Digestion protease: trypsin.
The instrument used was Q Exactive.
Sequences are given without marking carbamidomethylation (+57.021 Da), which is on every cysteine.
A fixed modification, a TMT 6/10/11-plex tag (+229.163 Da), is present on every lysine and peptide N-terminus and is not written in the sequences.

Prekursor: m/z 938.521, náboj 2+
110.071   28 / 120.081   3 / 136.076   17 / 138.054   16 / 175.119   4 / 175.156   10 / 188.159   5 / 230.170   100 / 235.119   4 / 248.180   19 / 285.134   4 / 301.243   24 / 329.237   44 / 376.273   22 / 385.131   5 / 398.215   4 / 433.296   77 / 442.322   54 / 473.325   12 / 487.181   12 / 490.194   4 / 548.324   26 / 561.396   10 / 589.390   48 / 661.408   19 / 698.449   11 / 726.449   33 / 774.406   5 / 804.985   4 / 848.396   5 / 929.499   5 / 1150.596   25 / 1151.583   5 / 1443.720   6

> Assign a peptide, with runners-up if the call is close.
  VLFHPNYDIN(+0.98)GK (99%)

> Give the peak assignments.
ion	m/z
y1	376.273
y2	433.296
y3	548.324
y4	661.408
y8	1150.596
y11(2+)	774.406
b1	329.237
b2	442.322
b3	589.390
b4	726.449
a1	301.243
a3	561.396
a4	698.449
internal HP	235.119
internal FH	285.134
internal LFH	398.215
internal PNYD	490.194
H immonium	110.071
F immonium	120.081
Y immonium	136.076
cleaved tag	230.170